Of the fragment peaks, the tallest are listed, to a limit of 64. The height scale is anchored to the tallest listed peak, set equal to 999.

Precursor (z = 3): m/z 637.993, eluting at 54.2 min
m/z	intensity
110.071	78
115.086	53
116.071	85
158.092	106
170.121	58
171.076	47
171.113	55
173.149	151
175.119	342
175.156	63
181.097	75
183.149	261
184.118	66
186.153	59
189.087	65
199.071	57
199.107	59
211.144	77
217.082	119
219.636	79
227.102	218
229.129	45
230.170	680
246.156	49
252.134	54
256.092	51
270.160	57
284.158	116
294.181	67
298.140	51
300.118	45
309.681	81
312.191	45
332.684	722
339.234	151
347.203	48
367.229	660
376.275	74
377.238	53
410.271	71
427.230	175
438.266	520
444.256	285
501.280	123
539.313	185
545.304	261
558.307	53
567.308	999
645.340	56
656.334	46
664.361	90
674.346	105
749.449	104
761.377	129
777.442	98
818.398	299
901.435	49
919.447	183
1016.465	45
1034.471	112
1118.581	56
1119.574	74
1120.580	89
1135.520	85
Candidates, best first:
  (tmt)-HAEPLTDTGSETPTAR [0.99]
Mods: a TMT 6/10/11-plex tag on the N-terminus
Theoretical neutral mass: 1910.9537 Da
Intensity explained: 85%
Bonds covered: 15 of 15
Protein: Glutamate-rich protein 1 (ERICH1, Q86X53)
Species: Homo sapiens
Neutral mass: 1910.957 Da
Order not shown by the fragments: none
Peak labels:
110.071: imm. H
158.092: y1-NH3+
171.113: int. TP-CO
175.119: y1+
181.097: int. TP-H2O
183.149: int. PL-CO
184.118: b1++
189.087: int. TD-CO
199.071: int. TD-H2O
199.107: int. TP
211.144: int. PL
217.082: int. TD
219.636: b2++
227.102: int. EP
229.129: y2-NH3+
230.170: whole tag
246.156: y2+
284.158: b3++
294.181: int. PLT-H2O
298.140: int. AEP
312.191: int. PLT
332.684: b4++
339.234: a1+
347.203: y3+
367.229: b1+
410.271: a2+
427.230: y4-NH3+
438.266: b2+
444.256: y4+
539.313: a3+
545.304: y5+
567.308: b3+
656.334: y6-H2O+
664.361: b4+
674.346: y6+
749.449: a5+
761.377: y7+
777.442: b5+
818.398: y8+
901.435: y9-H2O+
919.447: y9+
1016.465: y10-H2O+
1034.471: y10+
1135.520: y11+

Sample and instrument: Sample from Homo sapiens. The sample: strain: KKU-055; material: biliary tract cancer cells; extract: whole proteome. Proteins were digested with trypsin. Acquisition was done on Q Exactive.